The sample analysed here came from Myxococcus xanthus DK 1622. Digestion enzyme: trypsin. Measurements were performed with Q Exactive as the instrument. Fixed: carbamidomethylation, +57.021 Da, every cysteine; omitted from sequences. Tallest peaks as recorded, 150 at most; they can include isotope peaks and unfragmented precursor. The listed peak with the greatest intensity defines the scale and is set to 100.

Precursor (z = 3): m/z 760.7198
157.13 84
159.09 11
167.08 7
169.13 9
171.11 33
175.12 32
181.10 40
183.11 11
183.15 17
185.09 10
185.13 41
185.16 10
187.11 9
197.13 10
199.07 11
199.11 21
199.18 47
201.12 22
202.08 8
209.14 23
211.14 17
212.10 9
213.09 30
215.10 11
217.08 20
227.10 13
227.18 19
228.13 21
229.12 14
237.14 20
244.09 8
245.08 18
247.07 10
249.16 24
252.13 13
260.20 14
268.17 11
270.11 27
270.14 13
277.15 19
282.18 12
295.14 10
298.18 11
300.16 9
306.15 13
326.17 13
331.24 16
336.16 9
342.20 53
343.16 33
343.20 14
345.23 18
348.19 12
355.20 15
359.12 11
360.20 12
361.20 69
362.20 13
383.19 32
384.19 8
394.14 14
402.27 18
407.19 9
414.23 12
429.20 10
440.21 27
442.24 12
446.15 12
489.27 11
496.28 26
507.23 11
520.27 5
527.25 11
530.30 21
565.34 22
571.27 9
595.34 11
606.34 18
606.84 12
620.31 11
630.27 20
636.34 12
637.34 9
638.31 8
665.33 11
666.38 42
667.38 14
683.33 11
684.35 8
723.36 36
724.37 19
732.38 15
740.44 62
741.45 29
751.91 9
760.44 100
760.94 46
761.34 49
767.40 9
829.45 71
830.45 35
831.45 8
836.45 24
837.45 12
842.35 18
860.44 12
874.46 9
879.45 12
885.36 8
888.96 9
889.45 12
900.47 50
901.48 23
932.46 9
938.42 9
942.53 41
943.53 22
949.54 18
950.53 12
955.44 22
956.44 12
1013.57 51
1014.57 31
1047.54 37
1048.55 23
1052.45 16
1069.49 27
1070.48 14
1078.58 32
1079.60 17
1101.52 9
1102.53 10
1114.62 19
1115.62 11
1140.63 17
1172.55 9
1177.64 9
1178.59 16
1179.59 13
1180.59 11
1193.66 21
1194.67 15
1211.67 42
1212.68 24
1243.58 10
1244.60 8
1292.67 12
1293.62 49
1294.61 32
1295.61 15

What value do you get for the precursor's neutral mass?
Neutral mass = 3 × (m/z − 1.00728) = 2279.138 Da.

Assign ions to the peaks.
157.13  a2
185.13  b2
252.13  int(PTA-H2O)
260.20  y2
270.14  int(PTA)
300.16  b3
306.15  int(YAA)
326.17  int(PDI)
331.24  y3
336.16  int(TYA)
343.16  int(DIN)
348.19  int(ALY)
359.12  int(DEN)
402.27  y4
407.19  int(TYAA)
429.20  b4
440.21  int(PDIN)
446.15  int(DENS)
565.34  y5
606.34  y11^2
606.84  y11^2 13C
630.27  b6
638.31  int(PDINPT)
666.38  y6
829.45  y7
830.45  y7 13C
831.45  y7 13C2
842.35  b8
938.42  b9-NH3
942.53  y8
943.53  y8 13C
955.44  b9
956.44  b9 13C
1013.57  y9
1014.57  y9 13C
1052.45  b10-NH3
1069.49  b10
1070.48  b10 13C
1114.62  y10
1115.62  y10 13C
1193.66  y11-H2O
1194.67  y11-H2O 13C
1211.67  y11
1212.68  y11 13C

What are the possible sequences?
{"ALDENSPDINPTALYTYAAIK": "99%"}